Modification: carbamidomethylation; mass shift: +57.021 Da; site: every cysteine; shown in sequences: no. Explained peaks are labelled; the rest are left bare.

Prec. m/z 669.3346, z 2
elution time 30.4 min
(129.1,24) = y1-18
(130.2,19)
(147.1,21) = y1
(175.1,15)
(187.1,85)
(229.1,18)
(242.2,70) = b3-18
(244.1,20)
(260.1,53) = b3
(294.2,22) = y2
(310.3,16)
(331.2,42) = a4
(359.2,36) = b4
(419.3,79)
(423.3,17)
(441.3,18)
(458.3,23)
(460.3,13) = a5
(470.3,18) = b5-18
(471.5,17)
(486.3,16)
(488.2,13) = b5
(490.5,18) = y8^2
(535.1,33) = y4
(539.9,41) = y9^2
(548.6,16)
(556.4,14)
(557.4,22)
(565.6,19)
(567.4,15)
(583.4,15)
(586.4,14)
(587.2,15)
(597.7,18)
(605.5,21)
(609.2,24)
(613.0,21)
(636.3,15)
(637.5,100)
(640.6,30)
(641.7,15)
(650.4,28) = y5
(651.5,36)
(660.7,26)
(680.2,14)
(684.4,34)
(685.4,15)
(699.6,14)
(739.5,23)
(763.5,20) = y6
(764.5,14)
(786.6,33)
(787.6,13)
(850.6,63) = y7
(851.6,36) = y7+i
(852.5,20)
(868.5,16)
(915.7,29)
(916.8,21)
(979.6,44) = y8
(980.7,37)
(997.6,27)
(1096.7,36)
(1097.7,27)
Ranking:
* GSDVESLDKLM[Oxidation]K: 0.99
Modified residues: oxidation on M11 | Molecular formula: C55H96N14O22S | Error: +0.2 ppm | Residues the ladder does not order: G1-D3, K9-L10

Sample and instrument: The peptides come from proteins digested with trypsin. Spectra were acquired on Orbitrap Eclipse. Fragment masses are of low resolution, good to about 0.5 m/z.